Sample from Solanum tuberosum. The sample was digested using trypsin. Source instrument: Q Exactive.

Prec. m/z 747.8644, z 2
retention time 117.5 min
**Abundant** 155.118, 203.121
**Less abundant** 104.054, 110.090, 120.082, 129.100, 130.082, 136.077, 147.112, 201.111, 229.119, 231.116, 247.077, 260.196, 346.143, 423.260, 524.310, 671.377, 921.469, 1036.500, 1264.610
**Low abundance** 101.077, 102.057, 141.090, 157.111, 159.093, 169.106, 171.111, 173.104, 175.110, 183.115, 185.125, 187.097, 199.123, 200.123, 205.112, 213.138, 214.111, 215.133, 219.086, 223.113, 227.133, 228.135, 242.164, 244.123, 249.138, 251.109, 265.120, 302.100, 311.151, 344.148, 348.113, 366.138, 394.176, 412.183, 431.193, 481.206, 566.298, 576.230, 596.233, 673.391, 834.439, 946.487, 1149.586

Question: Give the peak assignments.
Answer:
mz,ion
104.05,immonium M
120.08,immonium F
136.08,immonium Y
147.11,y1
203.12,a2
229.12,int. DL
231.12,b2
247.08,int. MD
260.20,y2
265.12,int. TY
344.15,int. DLD
346.14,b3
423.26,y3
524.31,y4
671.38,y5
834.44,y6
921.47,y7
1036.50,y8
1149.59,y9
1264.61,y10

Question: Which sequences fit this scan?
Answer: VMDLDSYFTYLK
P(correct): 0.99

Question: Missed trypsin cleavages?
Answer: None were missed.

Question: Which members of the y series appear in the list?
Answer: y1, y2, y3, y4, y5, y6, y7, y8, y9 and y10.

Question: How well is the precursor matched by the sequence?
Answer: theoretical_mz=747.8629; error=+2.0 ppm.

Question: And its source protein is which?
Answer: S-adenosylmethionine-dependent methyltransferase (LOC102596303, M1APW6), residues 200 to 211; the same sequence is also encoded elsewhere (other genes: 3).